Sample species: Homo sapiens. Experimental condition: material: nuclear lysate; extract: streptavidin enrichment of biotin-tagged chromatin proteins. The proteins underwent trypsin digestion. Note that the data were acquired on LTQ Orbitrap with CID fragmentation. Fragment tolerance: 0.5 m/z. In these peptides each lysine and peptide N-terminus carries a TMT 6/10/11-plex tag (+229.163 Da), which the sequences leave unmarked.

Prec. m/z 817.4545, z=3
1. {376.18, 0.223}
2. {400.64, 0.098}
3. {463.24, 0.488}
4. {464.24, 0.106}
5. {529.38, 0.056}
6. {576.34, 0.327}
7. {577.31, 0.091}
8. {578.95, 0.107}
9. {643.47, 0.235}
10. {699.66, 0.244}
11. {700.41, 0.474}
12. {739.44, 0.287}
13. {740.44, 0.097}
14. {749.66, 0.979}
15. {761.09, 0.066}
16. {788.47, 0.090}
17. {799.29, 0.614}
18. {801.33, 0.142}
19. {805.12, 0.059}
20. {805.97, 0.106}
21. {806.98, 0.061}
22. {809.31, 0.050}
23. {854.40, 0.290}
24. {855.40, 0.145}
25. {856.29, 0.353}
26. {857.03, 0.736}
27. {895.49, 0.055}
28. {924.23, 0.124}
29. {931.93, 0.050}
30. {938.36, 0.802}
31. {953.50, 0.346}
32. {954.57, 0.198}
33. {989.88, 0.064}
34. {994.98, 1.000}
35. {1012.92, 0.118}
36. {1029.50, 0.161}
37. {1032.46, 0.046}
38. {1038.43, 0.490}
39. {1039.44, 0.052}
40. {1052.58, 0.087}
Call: LRGEDQEVELVVDYISK
Reliability: 0.99
Error: -2.2 ppm
Share of listed intensity explained: 76%
Species: Homo sapiens
Residues the ladder does not order: L1-D5, Q6-E7
Identified fragments: 376.18 [y1]; 400.64 [b5^2]; 463.24 [y2]; 464.24 [y2 13C]; 529.38 [b7^2]; 576.34 [y3]; 577.31 [y3 13C]; 578.95 [b8^2]; 643.47 [b9^2]; 699.66 [b10^2]; 739.44 [y4]; 740.44 [y4 13C]; 749.66 [b11^2]; 799.29 [b12^2]; 854.40 [y5]; 855.40 [y5 13C]; 856.29 [b13^2]; 938.36 [b14^2]; 953.50 [y6]; 954.57 [y6 13C]; 994.98 [b15^2]; 1038.43 [b16^2]; 1052.58 [y7]